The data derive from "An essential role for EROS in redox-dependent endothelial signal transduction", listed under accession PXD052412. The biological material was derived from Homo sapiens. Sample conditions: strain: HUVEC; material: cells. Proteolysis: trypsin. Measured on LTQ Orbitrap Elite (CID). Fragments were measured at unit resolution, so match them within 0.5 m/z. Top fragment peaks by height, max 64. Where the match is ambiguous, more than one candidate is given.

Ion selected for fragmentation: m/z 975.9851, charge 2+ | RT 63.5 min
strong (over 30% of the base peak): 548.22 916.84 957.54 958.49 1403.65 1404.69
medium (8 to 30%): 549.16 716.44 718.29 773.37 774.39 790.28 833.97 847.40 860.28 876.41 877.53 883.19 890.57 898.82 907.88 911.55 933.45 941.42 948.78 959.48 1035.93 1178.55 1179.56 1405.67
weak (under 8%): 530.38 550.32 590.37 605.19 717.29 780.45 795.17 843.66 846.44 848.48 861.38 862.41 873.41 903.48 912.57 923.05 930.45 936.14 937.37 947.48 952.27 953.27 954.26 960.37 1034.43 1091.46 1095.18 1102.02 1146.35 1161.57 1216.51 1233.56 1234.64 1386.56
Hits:
#1 LGHPEALSAGTGSPQPPSFT (99%)
Elemental formula: C86H131N23O29; Calculated mass: 1949.9483 Da; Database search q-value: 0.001; Source protein: Zyxin (ZYX, Q15942); Protein positions: 296-315; Organism: Homo sapiens; Neutral mass: 1949.956 Da; Stretches of unproven order: L1-A6, S8-A9, P14-Q15, P16-F19
Peak annotations:
| m/z | ion |
|---|---|
| 548.22 | y5 |
| 773.37 | y7 +PQ |
| 860.28 | y8 +S |
| 1233.56 | y13 |
| 605.19 | b6 |
| 718.29 | b7 +L |
| 876.41 | b9 +SA |
| 933.45 | b10 +G |
| 1034.43 | b11 +T |
| 1091.46 | b12 +G |
| 1178.55 | b13 +S |
| 1403.65 | b15 +PQ |
| 916.84 | b19^2 |
| 1216.51 | y13-NH3 |
| 1386.56 | b15-NH3 |
| 549.16 | y5 isotope |
| 774.39 | y7 isotope |
| 877.53 | b9 isotope |
| 1179.56 | b13 isotope |
| 1234.64 | y13 isotope |
| 1404.69 | b15 isotope |